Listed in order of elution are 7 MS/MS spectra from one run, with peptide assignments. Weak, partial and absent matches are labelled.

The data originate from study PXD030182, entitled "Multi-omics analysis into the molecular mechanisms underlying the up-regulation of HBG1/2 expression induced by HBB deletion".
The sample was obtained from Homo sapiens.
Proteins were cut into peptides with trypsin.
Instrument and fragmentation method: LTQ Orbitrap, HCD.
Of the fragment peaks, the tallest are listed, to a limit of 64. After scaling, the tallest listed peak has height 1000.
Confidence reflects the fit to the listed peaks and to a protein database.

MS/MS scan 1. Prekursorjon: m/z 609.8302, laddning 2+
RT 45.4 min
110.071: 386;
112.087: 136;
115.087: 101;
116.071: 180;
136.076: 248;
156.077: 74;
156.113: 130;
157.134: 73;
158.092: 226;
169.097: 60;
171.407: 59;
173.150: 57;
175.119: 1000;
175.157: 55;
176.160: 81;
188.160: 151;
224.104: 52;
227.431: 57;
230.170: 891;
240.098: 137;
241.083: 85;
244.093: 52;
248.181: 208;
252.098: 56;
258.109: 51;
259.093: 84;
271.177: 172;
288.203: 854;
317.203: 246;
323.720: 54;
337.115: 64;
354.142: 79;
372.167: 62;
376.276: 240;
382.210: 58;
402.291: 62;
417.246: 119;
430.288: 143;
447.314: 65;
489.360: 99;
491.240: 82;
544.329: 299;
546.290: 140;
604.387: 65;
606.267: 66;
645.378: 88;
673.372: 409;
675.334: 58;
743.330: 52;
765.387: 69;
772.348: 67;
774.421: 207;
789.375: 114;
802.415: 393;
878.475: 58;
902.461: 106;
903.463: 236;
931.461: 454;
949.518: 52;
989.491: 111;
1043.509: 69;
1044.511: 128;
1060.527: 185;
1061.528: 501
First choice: (tmt)-SLNEEEIR, firm
Explained intensity: 60% | Cleavages seen: 7 of 7 | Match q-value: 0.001 | Source protein: Syntenin-1 (SDCBP, O00560) | Organism: Homo sapiens | Observed mass: 1217.646 Da | Specificity: one end was not made by the enzyme
Explained peaks:
110.071: 386 n/a;
112.087: 136 immonium R-NH3;
115.087: 101 n/a;
116.071: 180 n/a;
136.076: 248 n/a;
156.077: 74 n/a;
156.113: 130 n/a;
157.134: 73 n/a;
158.092: 226 y1-NH3;
169.097: 60 n/a;
171.407: 59 n/a;
173.150: 57 n/a;
175.119: 1000 y1;
175.157: 55 n/a;
176.160: 81 n/a;
188.160: 151 n/a;
224.104: 52 n/a;
227.431: 57 n/a;
230.170: 891 tag ion;
240.098: 137 n/a;
241.083: 85 EE-H2O internal;
244.093: 52 NE internal;
248.181: 208 n/a;
252.098: 56 n/a;
258.109: 51 n/a;
259.093: 84 EE internal;
271.177: 172 y2-NH3;
288.203: 854 y2;
317.203: 246 b1;
323.720: 54 n/a;
337.115: 64 n/a;
354.142: 79 n/a;
372.167: 62 n/a;
376.276: 240 n/a;
382.210: 58 n/a;
402.291: 62 a2;
417.246: 119 y3;
430.288: 143 b2;
447.314: 65 n/a;
489.360: 99 n/a;
491.240: 82 n/a;
544.329: 299 b3;
546.290: 140 y4;
604.387: 65 n/a;
606.267: 66 n/a;
645.378: 88 a4;
673.372: 409 b4;
675.334: 58 y5;
743.330: 52 n/a;
765.387: 69 n/a;
772.348: 67 y6-NH3;
774.421: 207 a5;
789.375: 114 y6;
802.415: 393 b5;
878.475: 58 n/a;
902.461: 106 y7;
903.463: 236 a6;
931.461: 454 b6;
949.518: 52 n/a;
989.491: 111 n/a;
1043.509: 69 n/a;
1044.511: 128 n/a;
1060.527: 185 n/a;
1061.528: 501 n/a

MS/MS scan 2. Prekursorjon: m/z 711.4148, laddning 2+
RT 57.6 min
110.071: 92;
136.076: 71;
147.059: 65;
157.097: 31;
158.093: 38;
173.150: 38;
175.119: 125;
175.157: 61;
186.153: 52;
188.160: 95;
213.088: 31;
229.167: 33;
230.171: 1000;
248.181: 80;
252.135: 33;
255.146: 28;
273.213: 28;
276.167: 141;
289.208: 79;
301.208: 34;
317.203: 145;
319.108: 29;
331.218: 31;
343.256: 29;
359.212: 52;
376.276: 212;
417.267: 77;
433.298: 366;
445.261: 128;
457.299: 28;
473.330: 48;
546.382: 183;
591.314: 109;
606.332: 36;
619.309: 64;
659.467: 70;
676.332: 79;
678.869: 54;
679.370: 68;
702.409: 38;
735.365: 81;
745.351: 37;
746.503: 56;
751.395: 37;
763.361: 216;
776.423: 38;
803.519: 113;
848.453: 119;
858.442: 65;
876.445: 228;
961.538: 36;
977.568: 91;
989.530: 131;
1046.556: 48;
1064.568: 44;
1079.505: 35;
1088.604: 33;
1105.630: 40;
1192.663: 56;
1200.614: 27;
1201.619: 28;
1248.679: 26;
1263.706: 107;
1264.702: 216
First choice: [+229.1629]-SQC[+71.0371]GSLIGK[+229.1629], good
Observed mass: 1420.815 Da
Explained peaks:
110.071: 92 n/a;
136.076: 71 n/a;
147.059: 65 n/a;
157.097: 31 n/a;
158.093: 38 n/a;
173.150: 38 n/a;
175.119: 125 n/a;
175.157: 61 n/a;
186.153: 52 n/a;
188.160: 95 n/a;
213.088: 31 n/a;
229.167: 33 n/a;
230.171: 1000 tag ion;
248.181: 80 n/a;
252.135: 33 n/a;
255.146: 28 n/a;
273.213: 28 n/a;
276.167: 141 n/a;
289.208: 79 a1;
301.208: 34 n/a;
317.203: 145 b1;
319.108: 29 C[+71.0371]GS internal;
331.218: 31 n/a;
343.256: 29 n/a;
359.212: 52 n/a;
376.276: 212 y1;
417.267: 77 a2;
433.298: 366 y2;
445.261: 128 b2;
457.299: 28 n/a;
473.330: 48 n/a;
546.382: 183 y3;
591.314: 109 a3;
606.332: 36 n/a;
619.309: 64 b3;
659.467: 70 y4;
676.332: 79 b4;
678.869: 54 n/a;
679.370: 68 n/a;
702.409: 38 parent-H2O^2+;
735.365: 81 a5;
745.351: 37 b5-H2O;
746.503: 56 y5;
751.395: 37 n/a;
763.361: 216 b5;
776.423: 38 n/a;
803.519: 113 y6;
848.453: 119 a6;
858.442: 65 b6-H2O;
876.445: 228 b6;
961.538: 36 a7;
977.568: 91 y7;
989.530: 131 b7;
1046.556: 48 b8;
1064.568: 44 n/a;
1079.505: 35 n/a;
1088.604: 33 y8-NH3;
1105.630: 40 y8;
1192.663: 56 n/a;
1200.614: 27 n/a;
1201.619: 28 n/a;
1248.679: 26 n/a;
1263.706: 107 n/a;
1264.702: 216 n/a

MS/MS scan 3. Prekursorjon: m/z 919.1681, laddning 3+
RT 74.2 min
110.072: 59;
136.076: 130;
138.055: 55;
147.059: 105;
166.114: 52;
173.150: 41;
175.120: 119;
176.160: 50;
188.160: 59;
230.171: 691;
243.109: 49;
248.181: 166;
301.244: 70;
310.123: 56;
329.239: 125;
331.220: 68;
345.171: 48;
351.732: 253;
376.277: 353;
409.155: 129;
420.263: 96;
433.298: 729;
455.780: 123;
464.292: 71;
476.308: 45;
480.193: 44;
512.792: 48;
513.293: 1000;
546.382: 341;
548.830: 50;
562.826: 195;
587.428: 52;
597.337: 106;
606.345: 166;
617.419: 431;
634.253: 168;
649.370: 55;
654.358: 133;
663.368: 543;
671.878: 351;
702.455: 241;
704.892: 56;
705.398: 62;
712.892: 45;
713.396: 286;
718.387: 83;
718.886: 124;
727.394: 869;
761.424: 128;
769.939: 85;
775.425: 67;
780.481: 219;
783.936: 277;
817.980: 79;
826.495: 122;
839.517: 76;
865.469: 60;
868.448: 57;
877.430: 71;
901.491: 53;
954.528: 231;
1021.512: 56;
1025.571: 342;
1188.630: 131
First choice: [+229.1629]-K[+229.1629]DHADVSNQLYAC[+71.0371]YAIGK[+229.1629] as its M+1 isotope, good
Source protein: V-type proton ATPase subunit B, brain isoform (ATP6V1B2, P21281) | Organism: Homo sapiens | Observed mass: 2754.482 Da (M+1 peak)
Explained peaks:
110.072: 59 immonium H;
136.076: 130 immonium Y;
138.055: 55 n/a;
147.059: 105 n/a;
166.114: 52 n/a;
173.150: 41 n/a;
175.120: 119 n/a;
176.160: 50 n/a;
188.160: 59 n/a;
230.171: 691 tag ion;
243.109: 49 NQ internal;
248.181: 166 n/a;
301.244: 70 n/a;
310.123: 56 n/a;
329.239: 125 n/a;
331.220: 68 n/a;
345.171: 48 n/a;
351.732: 253 b2^2+;
376.277: 353 y1;
409.155: 129 YAC[+71.0371] internal;
420.263: 96 b3^2+;
433.298: 729 y2;
455.780: 123 b4^2+;
464.292: 71 n/a;
476.308: 45 n/a;
480.193: 44 AC[+71.0371]YA internal;
512.792: 48 n/a;
513.293: 1000 b5^2+;
546.382: 341 y3;
548.830: 50 n/a;
562.826: 195 b6^2+;
587.428: 52 b1;
597.337: 106 b7-H2O^2+;
606.345: 166 b7^2+;
617.419: 431 y4;
634.253: 168 n/a;
649.370: 55 n/a;
654.358: 133 b8-H2O^2+;
663.368: 543 b8^2+;
671.878: 351 n/a;
702.455: 241 b2;
704.892: 56 n/a;
705.398: 62 n/a;
712.892: 45 n/a;
713.396: 286 n/a;
718.387: 83 b9-H2O^2+;
718.886: 124 b9-NH3^2+;
727.394: 869 b9^2+;
761.424: 128 n/a;
769.939: 85 n/a;
775.425: 67 b10-NH3^2+;
780.481: 219 y5;
783.936: 277 b10^2+;
817.980: 79 n/a;
826.495: 122 n/a;
839.517: 76 b3;
865.469: 60 b11^2+;
868.448: 57 n/a;
877.430: 71 n/a;
901.491: 53 n/a;
954.528: 231 y6;
1021.512: 56 n/a;
1025.571: 342 b5;
1188.630: 131 y8

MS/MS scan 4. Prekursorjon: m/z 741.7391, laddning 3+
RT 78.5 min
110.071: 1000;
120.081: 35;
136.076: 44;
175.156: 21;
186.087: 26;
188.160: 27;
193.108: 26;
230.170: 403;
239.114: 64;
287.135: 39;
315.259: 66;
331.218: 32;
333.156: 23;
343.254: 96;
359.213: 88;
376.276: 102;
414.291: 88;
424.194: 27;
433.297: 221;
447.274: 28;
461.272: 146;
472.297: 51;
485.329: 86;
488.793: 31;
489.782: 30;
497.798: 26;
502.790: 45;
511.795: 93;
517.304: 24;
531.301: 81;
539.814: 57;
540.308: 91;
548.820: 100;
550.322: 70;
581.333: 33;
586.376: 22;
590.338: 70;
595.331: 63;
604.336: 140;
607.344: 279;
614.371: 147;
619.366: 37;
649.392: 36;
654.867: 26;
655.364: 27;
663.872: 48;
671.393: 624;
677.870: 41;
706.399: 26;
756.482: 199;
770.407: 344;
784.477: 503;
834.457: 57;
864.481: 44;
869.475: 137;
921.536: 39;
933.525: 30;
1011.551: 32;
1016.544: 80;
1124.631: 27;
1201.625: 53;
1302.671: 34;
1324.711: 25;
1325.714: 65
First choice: [+229.1629]-IAAEGIHTGQFVYC[+71.0371]GK[+229.1629], good
Source protein: Large ribosomal subunit protein uL2 (RPL8, P62917) | Organism: Homo sapiens | Observed mass: 2222.195 Da
Explained peaks:
110.071: 1000 immonium H;
120.081: 35 immonium F;
136.076: 44 immonium Y;
175.156: 21 n/a;
186.087: 26 GQ internal;
188.160: 27 n/a;
193.108: 26 n/a;
230.170: 403 tag ion;
239.114: 64 HT internal;
287.135: 39 TGQ internal;
315.259: 66 a1;
331.218: 32 n/a;
333.156: 23 GQF internal;
343.254: 96 b1;
359.213: 88 n/a;
376.276: 102 y1;
414.291: 88 b2;
424.194: 27 HTGQ internal;
433.297: 221 y2;
447.274: 28 n/a;
461.272: 146 b7^2+;
472.297: 51 n/a;
485.329: 86 b3;
488.793: 31 n/a;
489.782: 30 n/a;
497.798: 26 n/a;
502.790: 45 b8-H2O^2+;
511.795: 93 b8^2+;
517.304: 24 n/a;
531.301: 81 b9-H2O^2+;
539.814: 57 n/a;
540.308: 91 b9^2+;
548.820: 100 n/a;
550.322: 70 n/a;
581.333: 33 n/a;
586.376: 22 a4;
590.338: 70 n/a;
595.331: 63 b10-H2O^2+;
604.336: 140 b10^2+;
607.344: 279 y3;
614.371: 147 b4;
619.366: 37 n/a;
649.392: 36 n/a;
654.867: 26 n/a;
655.364: 27 n/a;
663.872: 48 n/a;
671.393: 624 b5;
677.870: 41 b11^2+;
706.399: 26 n/a;
756.482: 199 a6;
770.407: 344 y4;
784.477: 503 b6;
834.457: 57 n/a;
864.481: 44 n/a;
869.475: 137 y5;
921.536: 39 b7;
933.525: 30 n/a;
1011.551: 32 n/a;
1016.544: 80 y6;
1124.631: 27 n/a;
1201.625: 53 y8;
1302.671: 34 y9;
1324.711: 25 n/a;
1325.714: 65 n/a

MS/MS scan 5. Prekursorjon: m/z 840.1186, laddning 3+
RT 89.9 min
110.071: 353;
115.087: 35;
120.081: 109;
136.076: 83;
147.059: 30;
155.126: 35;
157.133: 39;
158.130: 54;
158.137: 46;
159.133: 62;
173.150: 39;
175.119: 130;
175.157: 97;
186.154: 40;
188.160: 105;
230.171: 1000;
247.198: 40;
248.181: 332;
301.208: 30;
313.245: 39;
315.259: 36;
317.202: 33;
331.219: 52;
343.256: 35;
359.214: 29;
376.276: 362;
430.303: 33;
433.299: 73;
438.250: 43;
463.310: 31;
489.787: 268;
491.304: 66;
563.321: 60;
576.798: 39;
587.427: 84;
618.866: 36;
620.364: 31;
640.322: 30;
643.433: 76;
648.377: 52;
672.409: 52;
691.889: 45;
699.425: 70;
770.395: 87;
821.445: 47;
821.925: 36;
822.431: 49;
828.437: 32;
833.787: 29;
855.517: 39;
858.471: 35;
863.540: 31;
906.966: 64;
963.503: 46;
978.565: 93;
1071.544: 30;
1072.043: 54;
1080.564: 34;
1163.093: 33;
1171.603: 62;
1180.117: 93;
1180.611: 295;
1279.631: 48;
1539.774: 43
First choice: (tmt)-K(tmt)FEDFLGSMENNRDK(tmt) as its M+1 isotope, firm
Explained intensity: 47% | Cleavages seen: 10 of 14 | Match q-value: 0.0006 | Source protein: Spectrin beta chain, erythrocytic (SPTB, P11277) | Organism: Homo sapiens | Observed mass: 2517.334 Da (M+1 peak)
Explained peaks:
110.071: 353 n/a;
115.087: 35 n/a;
120.081: 109 immonium F;
136.076: 83 n/a;
147.059: 30 n/a;
155.126: 35 n/a;
157.133: 39 n/a;
158.130: 54 n/a;
158.137: 46 n/a;
159.133: 62 n/a;
173.150: 39 n/a;
175.119: 130 n/a;
175.157: 97 n/a;
186.154: 40 n/a;
188.160: 105 n/a;
230.171: 1000 tag ion;
247.198: 40 n/a;
248.181: 332 n/a;
301.208: 30 n/a;
313.245: 39 n/a;
315.259: 36 n/a;
317.202: 33 n/a;
331.219: 52 n/a;
343.256: 35 n/a;
359.214: 29 n/a;
376.276: 362 y1;
430.303: 33 n/a;
433.299: 73 n/a;
438.250: 43 y5^2+;
463.310: 31 n/a;
489.787: 268 b4^2+;
491.304: 66 y2;
563.321: 60 b5^2+;
576.798: 39 n/a;
587.427: 84 b1;
618.866: 36 n/a;
620.364: 31 n/a;
640.322: 30 y9^2+;
643.433: 76 n/a;
648.377: 52 b7^2+;
672.409: 52 n/a;
691.889: 45 b8^2+;
699.425: 70 n/a;
770.395: 87 y11^2+;
821.445: 47 n/a;
821.925: 36 b10^2+;
822.431: 49 b10^2+ isotope;
828.437: 32 n/a;
833.787: 29 parent-H2O^3+;
855.517: 39 n/a;
858.471: 35 y5-NH3;
863.540: 31 b3;
906.966: 64 n/a;
963.503: 46 n/a;
978.565: 93 b4;
1071.544: 30 b14^2+;
1072.043: 54 b14^2+ isotope;
1080.564: 34 n/a;
1163.093: 33 n/a;
1171.603: 62 n/a;
1180.117: 93 n/a;
1180.611: 295 n/a;
1279.631: 48 y9;
1539.774: 43 y11

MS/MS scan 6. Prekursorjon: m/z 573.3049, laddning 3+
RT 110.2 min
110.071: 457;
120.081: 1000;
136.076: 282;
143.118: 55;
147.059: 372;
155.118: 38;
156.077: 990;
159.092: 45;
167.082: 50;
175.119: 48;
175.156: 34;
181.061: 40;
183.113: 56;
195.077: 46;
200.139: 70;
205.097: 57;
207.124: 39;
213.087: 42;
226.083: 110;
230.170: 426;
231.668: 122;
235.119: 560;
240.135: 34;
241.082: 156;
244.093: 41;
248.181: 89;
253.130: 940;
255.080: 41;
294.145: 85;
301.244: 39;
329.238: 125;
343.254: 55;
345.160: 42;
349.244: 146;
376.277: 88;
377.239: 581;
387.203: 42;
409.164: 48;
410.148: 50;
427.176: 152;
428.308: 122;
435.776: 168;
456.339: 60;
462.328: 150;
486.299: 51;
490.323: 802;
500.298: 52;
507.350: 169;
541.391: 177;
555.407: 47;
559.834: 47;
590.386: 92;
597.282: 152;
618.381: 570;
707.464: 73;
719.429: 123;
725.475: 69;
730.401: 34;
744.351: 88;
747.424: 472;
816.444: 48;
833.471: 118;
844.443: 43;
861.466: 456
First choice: [+229.1629]-FIQENIFGIC[+71.0371]PH, good
Source protein: Protein disulfide-isomerase A3 (PDIA3, P30101) | Organism: Homo sapiens | Observed mass: 1716.893 Da
Explained peaks:
110.071: 457 immonium H;
120.081: 1000 immonium F;
136.076: 282 n/a;
143.118: 55 n/a;
147.059: 372 n/a;
155.118: 38 n/a;
156.077: 990 y1;
159.092: 45 n/a;
167.082: 50 n/a;
175.119: 48 n/a;
175.156: 34 n/a;
181.061: 40 n/a;
183.113: 56 n/a;
195.077: 46 n/a;
200.139: 70 n/a;
205.097: 57 FG internal;
207.124: 39 n/a;
213.087: 42 n/a;
226.083: 110 EN-H2O internal;
230.170: 426 tag ion;
231.668: 122 n/a;
235.119: 560 y2-H2O;
240.135: 34 n/a;
241.082: 156 n/a;
244.093: 41 EN internal;
248.181: 89 n/a;
253.130: 940 y2;
255.080: 41 n/a;
294.145: 85 n/a;
301.244: 39 n/a;
329.238: 125 n/a;
343.254: 55 n/a;
345.160: 42 GIC[+71.0371] internal;
349.244: 146 a1;
376.277: 88 n/a;
377.239: 581 b1;
387.203: 42 n/a;
409.164: 48 y3-H2O;
410.148: 50 n/a;
427.176: 152 y3;
428.308: 122 n/a;
435.776: 168 n/a;
456.339: 60 n/a;
462.328: 150 a2;
486.299: 51 n/a;
490.323: 802 b2;
500.298: 52 n/a;
507.350: 169 n/a;
541.391: 177 n/a;
555.407: 47 n/a;
559.834: 47 n/a;
590.386: 92 a3;
597.282: 152 y5;
618.381: 570 b3;
707.464: 73 n/a;
719.429: 123 a4;
725.475: 69 n/a;
730.401: 34 b4-NH3;
744.351: 88 y6;
747.424: 472 b4;
816.444: 48 n/a;
833.471: 118 a5;
844.443: 43 b5-NH3;
861.466: 456 b5

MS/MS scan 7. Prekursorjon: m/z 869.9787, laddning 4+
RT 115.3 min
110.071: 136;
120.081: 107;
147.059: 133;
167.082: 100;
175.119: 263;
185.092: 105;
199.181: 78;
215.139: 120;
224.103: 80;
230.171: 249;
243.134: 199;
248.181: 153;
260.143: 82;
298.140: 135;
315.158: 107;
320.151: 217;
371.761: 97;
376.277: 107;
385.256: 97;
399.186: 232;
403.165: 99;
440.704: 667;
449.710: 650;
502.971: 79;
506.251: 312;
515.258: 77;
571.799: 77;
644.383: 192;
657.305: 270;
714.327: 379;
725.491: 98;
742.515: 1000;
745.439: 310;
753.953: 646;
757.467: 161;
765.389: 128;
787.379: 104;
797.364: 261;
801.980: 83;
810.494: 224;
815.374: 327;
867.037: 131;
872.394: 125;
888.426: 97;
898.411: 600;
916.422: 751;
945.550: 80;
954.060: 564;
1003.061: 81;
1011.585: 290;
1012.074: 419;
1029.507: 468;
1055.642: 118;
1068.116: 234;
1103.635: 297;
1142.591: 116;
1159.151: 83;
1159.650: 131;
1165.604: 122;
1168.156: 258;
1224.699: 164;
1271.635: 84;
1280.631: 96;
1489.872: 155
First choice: [+229.1629]-DGN[-17.0265]ASGTTLLEALDC[+71.0371]ILPPTRPTDK[+229.1629]PLR, speculative
Observed mass: 3475.886 Da
Explained peaks:
110.071: 136 n/a;
120.081: 107 n/a;
147.059: 133 n/a;
167.082: 100 n/a;
175.119: 263 y1;
185.092: 105 n/a;
199.181: 78 n/a;
215.139: 120 TL internal;
224.103: 80 n/a;
230.171: 249 tag ion;
243.134: 199 LE internal;
248.181: 153 n/a;
260.143: 82 n/a;
298.140: 135 n/a;
315.158: 107 n/a;
320.151: 217 n/a;
371.761: 97 y4^2+;
376.277: 107 n/a;
385.256: 97 y3;
399.186: 232 n/a;
403.165: 99 LDC[+71.0371] internal;
440.704: 667 n/a;
449.710: 650 n/a;
502.971: 79 y11^3+;
506.251: 312 n/a;
515.258: 77 n/a;
571.799: 77 n/a;
644.383: 192 n/a;
657.305: 270 b5;
714.327: 379 b6;
725.491: 98 y4-NH3;
742.515: 1000 y4;
745.439: 310 y11-NH3^2+;
753.953: 646 y11^2+;
757.467: 161 n/a;
765.389: 128 n/a;
787.379: 104 a7;
797.364: 261 b7-H2O;
801.980: 83 y12-NH3^2+;
810.494: 224 y12^2+;
815.374: 327 b7;
867.037: 131 y13^2+;
872.394: 125 n/a;
888.426: 97 a8;
898.411: 600 b8-H2O;
916.422: 751 b8;
945.550: 80 y14-NH3^2+;
954.060: 564 y14^2+;
1003.061: 81 y15-NH3^2+;
1011.585: 290 n/a;
1012.074: 419 n/a;
1029.507: 468 b9;
1055.642: 118 y7;
1068.116: 234 y16^2+;
1103.635: 297 y17^2+;
1142.591: 116 b10;
1159.151: 83 y18-H2O^2+;
1159.650: 131 y18-NH3^2+;
1165.604: 122 n/a;
1168.156: 258 y18^2+;
1224.699: 164 y19^2+;
1271.635: 84 b11;
1280.631: 96 n/a;
1489.872: 155 y11-NH3